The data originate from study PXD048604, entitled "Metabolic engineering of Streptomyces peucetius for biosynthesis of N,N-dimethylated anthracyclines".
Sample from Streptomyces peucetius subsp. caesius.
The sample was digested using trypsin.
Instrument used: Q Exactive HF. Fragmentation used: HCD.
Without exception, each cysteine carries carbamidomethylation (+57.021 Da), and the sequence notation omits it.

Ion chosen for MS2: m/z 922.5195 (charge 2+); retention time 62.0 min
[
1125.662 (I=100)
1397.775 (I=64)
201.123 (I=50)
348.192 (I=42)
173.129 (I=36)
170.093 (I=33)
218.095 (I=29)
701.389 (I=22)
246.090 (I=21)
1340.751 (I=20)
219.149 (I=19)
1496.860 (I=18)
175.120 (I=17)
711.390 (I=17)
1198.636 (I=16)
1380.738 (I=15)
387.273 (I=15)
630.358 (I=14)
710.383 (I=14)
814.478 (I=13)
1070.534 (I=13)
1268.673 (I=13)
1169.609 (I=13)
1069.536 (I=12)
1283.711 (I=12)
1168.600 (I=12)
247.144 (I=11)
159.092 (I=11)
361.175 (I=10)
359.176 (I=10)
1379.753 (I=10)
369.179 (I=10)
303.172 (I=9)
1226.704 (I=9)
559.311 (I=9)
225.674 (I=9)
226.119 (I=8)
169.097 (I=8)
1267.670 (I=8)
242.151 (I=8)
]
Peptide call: TVFVGGGTPTLLAAGDLVR (confidence 99%)
Chemical formula: C83H138N22O25 | Intensity explained: 64%
Assigned peaks: a2 = 173.13; y1 = 175.12; b2 = 201.12; internal VF-CO = 219.15; internal VF = 247.14; b3 = 348.19; y3 = 387.27; y5 = 559.31; y6 = 630.36; y7 = 701.39; y8 = 814.48; y11 = 1125.66; y12 = 1226.70; y13 = 1283.71; y14 = 1340.75; y15-H2O = 1379.75; y15-NH3 = 1380.74; y15 = 1397.78; y16 = 1496.86